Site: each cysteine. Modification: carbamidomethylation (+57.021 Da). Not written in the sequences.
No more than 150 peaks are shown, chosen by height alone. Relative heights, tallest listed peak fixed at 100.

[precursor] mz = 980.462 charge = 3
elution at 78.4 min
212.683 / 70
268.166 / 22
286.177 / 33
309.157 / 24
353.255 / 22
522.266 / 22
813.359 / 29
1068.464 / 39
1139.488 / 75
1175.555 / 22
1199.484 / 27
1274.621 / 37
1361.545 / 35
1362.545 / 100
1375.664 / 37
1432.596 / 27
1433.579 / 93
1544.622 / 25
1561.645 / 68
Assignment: DHPGTFASPPPAVTPAASVASNDYADEVR [about even, 60%]
Fragment ions:
y10: 1139.488
y9: 1068.464
b14: 1375.664
b13: 1274.621
b8: 813.359
b12: 1175.555
int. PAV: 268.166

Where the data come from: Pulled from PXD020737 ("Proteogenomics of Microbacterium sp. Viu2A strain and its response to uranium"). Material from Microbacterium sp. was analysed. The sample: strain: Viu2A. The proteins were cleaved with trypsin. Mass spectrometer used: Q Exactive HF.